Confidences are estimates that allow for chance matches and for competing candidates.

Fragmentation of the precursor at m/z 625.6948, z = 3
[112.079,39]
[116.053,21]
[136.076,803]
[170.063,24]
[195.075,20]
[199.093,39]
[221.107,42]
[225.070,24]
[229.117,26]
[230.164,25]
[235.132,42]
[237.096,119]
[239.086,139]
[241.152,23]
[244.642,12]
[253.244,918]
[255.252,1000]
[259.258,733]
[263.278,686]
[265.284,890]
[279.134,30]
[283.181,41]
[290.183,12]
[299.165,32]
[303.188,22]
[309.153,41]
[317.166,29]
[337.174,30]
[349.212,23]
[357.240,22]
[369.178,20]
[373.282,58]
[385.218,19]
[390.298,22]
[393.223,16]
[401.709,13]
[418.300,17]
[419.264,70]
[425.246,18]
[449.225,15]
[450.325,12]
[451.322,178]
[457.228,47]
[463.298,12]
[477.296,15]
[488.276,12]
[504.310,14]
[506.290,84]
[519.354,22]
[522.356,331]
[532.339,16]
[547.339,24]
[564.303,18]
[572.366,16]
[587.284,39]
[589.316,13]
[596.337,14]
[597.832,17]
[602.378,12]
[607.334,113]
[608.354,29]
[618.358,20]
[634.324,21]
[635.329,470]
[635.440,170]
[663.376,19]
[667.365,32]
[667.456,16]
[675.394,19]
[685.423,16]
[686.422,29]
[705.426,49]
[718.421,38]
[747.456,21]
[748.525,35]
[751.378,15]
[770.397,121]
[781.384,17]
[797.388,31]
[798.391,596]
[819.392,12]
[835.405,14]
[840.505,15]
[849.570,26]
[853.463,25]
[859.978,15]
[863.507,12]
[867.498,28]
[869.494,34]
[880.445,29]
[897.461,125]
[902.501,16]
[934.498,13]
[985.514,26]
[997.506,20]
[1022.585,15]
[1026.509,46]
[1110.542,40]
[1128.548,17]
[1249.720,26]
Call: [TMTpro]-NSEYVETIIAK[TMTpro] - confident, 99%
Modifications: a TMTpro tag on the N-terminus and a TMTpro tag on K11
Elemental formula: C72[13C]14H141N15[15N]4O26
Calculated monoisotopic mass: 1874.0646 Da
Error: -1.1 ppm
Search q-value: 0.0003
Stretches of unproven order: none
Ions assigned:
imm Y: 136.076
b4: 798.391
b3: 635.329
y2: 522.356
y1: 451.322
y3: 635.440
b5: 897.461
a4: 770.397
a3: 607.334
b2: 506.290
b1: 419.264
b6: 1026.509
b7-NH3: 1110.542
y4: 748.525
b5-NH3: 880.445
y5: 849.570
b2-H2O: 488.276

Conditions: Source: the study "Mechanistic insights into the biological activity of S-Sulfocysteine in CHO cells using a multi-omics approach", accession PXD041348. Sample source (organism): Cricetulus griseus. Sample details: run type: fraction series; strain: CHO-K1 GS; material: cells; extract: tryptic peptides, high pH reversed-phase fraction; fraction: fraction 2. Proteolysis was carried out with trypsin. Instrument = timsTOF Pro.